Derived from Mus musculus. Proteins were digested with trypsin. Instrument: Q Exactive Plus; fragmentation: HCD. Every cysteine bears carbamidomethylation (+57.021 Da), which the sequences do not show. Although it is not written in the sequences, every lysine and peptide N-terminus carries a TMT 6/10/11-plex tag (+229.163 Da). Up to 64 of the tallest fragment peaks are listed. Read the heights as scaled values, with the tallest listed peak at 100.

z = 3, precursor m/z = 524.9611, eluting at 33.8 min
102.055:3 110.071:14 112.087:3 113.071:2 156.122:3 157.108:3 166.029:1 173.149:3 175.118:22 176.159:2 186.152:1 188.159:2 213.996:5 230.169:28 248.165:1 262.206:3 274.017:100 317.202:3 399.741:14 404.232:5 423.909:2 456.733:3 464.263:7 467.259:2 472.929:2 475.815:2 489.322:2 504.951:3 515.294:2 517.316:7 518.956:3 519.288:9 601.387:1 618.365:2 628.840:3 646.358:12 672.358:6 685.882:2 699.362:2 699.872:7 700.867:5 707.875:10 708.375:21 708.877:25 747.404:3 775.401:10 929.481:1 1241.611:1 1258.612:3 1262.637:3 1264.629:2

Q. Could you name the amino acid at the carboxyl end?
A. Arginine, i.e. R.

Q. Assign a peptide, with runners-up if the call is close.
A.
1. SSLEEHKER (prob. 99%)

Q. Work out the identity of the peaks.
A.
230.169 tag ion
175.118 y1
110.071 Imm-H
399.741 y4++
646.358 b4
775.401 b5
519.288 precursor-NH3+++
464.263 y5++
517.316 b3
404.232 b2
747.404 a5
518.956 precursor-H2O+++
102.055 Imm-E
317.202 b1
628.840 y8++
157.108 y1-H2O
456.733 b6++
112.087 Imm-R-NH3
618.365 a4
489.322 a3

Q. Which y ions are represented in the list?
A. y1, y4, y5 and y8.

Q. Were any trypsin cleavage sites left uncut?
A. 1 in total, after K7.

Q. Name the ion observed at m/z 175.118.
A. m/z: 175.118 | Ion: y1 | Description: the last residue (R), charge 1+

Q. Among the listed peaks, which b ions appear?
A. b1, b2, b3, b4, b5 and b6.